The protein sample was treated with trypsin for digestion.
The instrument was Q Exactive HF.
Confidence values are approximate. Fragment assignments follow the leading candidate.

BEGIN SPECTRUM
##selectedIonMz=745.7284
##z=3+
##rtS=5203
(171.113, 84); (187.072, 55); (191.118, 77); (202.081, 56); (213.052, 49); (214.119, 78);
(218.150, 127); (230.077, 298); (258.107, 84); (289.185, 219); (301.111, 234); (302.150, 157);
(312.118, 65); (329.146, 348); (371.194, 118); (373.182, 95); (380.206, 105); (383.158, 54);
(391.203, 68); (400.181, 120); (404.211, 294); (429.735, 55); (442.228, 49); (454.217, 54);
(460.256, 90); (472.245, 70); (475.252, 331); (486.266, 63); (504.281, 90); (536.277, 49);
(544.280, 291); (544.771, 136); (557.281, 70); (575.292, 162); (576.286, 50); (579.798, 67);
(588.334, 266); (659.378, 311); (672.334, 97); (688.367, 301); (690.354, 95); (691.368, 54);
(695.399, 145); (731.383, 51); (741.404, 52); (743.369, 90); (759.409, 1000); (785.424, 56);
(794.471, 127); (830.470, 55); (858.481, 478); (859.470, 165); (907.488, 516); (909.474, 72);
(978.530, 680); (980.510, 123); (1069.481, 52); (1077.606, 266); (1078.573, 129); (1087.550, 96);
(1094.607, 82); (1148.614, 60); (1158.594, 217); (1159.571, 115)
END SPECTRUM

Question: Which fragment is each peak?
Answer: b(7) 759.41 | y(10) 978.53 | y(9) 907.49 | b(8) 858.48 | int(VND) 329.15 | y(5) 475.25 | y(7) 659.38 | b(6) 688.37 | int(ND) 230.08 | y(4) 404.21 | b(10)(2+) 544.28 | y(6) 588.33 | y(11) 1077.61 | y(3) 289.19 | b(11) 1158.59 | b(5) 575.29 | y(2) 218.15 | y(20)(2+) 980.51 | int(AVND) 400.18 | int(ADLA) 371.19 | b(7)(2+) 380.21 | b(10) 1087.55 | b(4) 460.26 | int(AV) 171.11 | int(ADA) 258.11 | int(VN) 214.12 | b(5)-H2O 557.28 | b(11)(2+) 579.80 | y(12) 1148.61 | int(ND-CO) 202.08 | int(AD) 187.07 | b(8)(2+) 429.74 | b(7)-H2O 741.40

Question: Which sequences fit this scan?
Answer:
  KM[Oxidation]LADLAVNDAVAFTALADAAK | very strong, 99%